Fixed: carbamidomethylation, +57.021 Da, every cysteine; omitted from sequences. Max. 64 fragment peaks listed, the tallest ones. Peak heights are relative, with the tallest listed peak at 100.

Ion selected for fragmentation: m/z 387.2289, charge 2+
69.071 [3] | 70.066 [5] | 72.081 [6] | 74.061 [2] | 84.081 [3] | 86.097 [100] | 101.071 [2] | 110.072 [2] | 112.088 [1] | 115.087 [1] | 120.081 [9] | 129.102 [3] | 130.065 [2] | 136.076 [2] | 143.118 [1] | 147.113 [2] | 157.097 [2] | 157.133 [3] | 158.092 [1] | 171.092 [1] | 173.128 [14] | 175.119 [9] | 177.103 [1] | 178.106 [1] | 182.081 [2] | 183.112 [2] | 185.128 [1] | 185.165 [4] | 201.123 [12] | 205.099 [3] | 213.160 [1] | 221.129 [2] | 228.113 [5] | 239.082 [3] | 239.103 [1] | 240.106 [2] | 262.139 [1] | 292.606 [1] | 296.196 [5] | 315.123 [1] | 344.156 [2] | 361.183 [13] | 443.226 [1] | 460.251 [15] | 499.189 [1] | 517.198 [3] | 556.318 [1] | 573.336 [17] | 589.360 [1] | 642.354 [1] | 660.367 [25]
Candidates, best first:
- ISLVGER [99%]
PTMs: none
Elemental formula: C33H60N10O11
Calculated monoisotopic mass: 772.4443 Da
Precursor neutral mass: 772.443 Da
Ion assignments:
mz,ion
175.119,y1
361.183,y3
460.251,y4
573.336,y5
660.367,y6
201.123,b2
158.092,y1-NH3
344.156,y3-NH3
443.226,y4-NH3
642.354,y6-H2O
183.112,b2-H2O
296.196,b3-H2O
173.128,a2
129.102,int. VG-CO
157.097,int. VG
185.165,int. LV-CO
213.160,int. LV
72.081,imm(V)
86.097,imm(L/I)
112.088,imm(R-NH3)

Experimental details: Source species: Methylocystis hydrogenophila. Conditions of this sample: strain: SC2; material: cells. The enzyme used for digestion was trypsin. The spectra were recorded on Q Exactive.